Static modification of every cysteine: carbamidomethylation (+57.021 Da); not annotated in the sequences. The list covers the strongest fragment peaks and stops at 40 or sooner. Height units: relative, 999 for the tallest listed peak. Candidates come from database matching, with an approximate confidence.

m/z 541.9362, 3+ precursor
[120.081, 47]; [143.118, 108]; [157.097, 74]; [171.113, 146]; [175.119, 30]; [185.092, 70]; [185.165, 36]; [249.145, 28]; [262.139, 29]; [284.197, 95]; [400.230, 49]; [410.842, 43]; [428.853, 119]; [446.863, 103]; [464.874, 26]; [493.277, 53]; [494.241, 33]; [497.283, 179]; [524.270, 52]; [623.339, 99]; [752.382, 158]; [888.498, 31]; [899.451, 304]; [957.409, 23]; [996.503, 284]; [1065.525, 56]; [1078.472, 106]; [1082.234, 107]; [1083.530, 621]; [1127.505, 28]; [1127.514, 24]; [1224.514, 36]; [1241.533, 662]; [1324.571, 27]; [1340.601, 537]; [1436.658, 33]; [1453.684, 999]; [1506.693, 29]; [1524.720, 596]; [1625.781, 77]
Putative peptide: VALVYGQMNEPPGAR with a sodium ion in place of a proton (+21.982 Da) (unlocalised)
How sure: 90%
Source protein: ATP synthase F(1) complex subunit beta, mitochondrial (ATP5F1B, P06576)
Organism: Homo sapiens
Observed mass: 1622.787 Da
Peaks accounted for: 175.119 -> y1+, 400.230 -> y4+, 497.283 -> y5+, 249.145 -> y5++, 1078.472 -> y10+, 1241.533 -> y11+, 1340.601 -> y12+, 1453.684 -> y13+, 1524.720 -> y14+, 171.113 -> b2+, 284.197 -> b3+, 1127.514 -> b10+, 1224.514 -> y11-NH3+, 1436.658 -> y13-NH3+, 143.118 -> a2+

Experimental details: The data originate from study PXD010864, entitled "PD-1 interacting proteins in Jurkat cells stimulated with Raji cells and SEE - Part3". This sample is of Homo sapiens origin. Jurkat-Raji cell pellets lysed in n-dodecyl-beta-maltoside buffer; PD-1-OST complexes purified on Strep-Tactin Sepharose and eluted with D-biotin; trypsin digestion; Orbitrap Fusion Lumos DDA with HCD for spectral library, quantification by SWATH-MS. Sample details: strain: Jurkat T cells with Raji B cells; material: cell lysate; extract: Strep-Tactin affinity purification of PD-1 complexes. Enzyme used for proteolysis: trypsin. MS used: Orbitrap Fusion Lumos. Charge deconvolution was applied to those fragments whose charge was readable.